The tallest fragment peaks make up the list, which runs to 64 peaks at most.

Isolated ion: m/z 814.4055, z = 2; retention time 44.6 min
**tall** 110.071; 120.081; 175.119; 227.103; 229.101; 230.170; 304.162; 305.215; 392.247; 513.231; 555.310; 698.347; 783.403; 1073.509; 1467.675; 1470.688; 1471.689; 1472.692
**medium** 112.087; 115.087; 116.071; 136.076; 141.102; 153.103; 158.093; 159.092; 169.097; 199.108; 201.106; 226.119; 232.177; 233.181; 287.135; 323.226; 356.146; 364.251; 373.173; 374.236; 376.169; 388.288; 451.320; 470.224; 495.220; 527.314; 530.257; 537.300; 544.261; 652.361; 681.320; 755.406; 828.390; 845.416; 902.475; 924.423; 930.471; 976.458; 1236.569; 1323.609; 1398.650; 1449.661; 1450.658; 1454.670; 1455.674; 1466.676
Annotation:
y1 +R	175.119
y2 +E	304.162
y4 +PE	530.257
y6 +PA	698.347
y7 +F	845.416
y8 +M	976.458
y9 +P	1073.509
y10 +Y	1236.569
b1 +[TMTpro]-S	392.247
b2 +Y	555.310
b3 +P	652.361
b4 +M	783.403
b5 +F	930.471
y1-NH3	158.093
y2-NH3	287.135
y4-NH3	513.231
y6-NH3	681.320
y7-NH3	828.390
b2-H2O	537.300
a1	364.251
a2	527.314
a4	755.406
a5	902.475
internal PA-CO	141.102
internal PA	169.097
internal PE-CO	199.108
internal PM-CO	201.106
internal PE	227.103
internal PM	229.101
internal PEE	356.146
internal PMF	376.169
internal PMFPA	544.261
imm R-NH3	112.087
imm F	120.081
imm Y	136.076
tag ion	305.215
Ranked matches:
1. [TMTpro]-SYPMFPAPEER (prob. 99%)
Mods: a TMTpro tag on the N-terminus
Elemental formula: C68[13C]7H111N15[15N]2O21S
Calculated monoisotopic mass: 1626.8037 Da
Matched intensity: 62%
Bonds covered: 8 of 10
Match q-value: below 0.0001

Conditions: This sample is of Homo sapiens origin. Sample conditions: strain: LNCaP; material: nuclear lysate. Proteolysis: trypsin. Data were collected with HCD fragmentation on Orbitrap Exploris 480.